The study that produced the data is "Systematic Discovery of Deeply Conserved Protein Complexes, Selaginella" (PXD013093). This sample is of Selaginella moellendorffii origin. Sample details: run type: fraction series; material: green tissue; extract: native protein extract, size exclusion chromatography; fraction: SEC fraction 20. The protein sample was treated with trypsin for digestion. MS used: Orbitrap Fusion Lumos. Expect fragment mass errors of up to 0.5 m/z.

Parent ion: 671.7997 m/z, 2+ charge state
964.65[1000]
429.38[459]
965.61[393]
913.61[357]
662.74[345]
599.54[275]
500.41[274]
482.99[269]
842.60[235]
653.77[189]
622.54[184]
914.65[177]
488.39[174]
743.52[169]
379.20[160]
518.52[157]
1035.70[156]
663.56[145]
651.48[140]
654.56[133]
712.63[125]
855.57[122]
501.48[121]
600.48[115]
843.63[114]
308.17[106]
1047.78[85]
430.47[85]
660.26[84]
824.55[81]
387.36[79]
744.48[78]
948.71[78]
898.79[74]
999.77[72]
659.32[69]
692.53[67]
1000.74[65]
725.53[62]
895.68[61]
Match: SGYAPTDYPSER
ID confidence: probable, 90%
Runners-up: none close
Calculated monoisotopic mass: 1341.5837 Da; Share of listed intensity explained: 43%; Backbone bonds with an ion: 4 of 11; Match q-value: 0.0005; Residues the ladder does not order: S1-Y3, P5-D7, P9-R12
Fragment matches: 308.17 is b3+ | 379.20 is b4+ | 482.99 is y8++ | 488.39 is y4+ | 518.52 is y9++ | 651.48 is y5+ | 662.74 is p-H2O++ | 692.53 is b7+ | 855.57 is b8+ | 964.65 is y8+ | 965.61 is y8+ iso1 | 1035.70 is y9+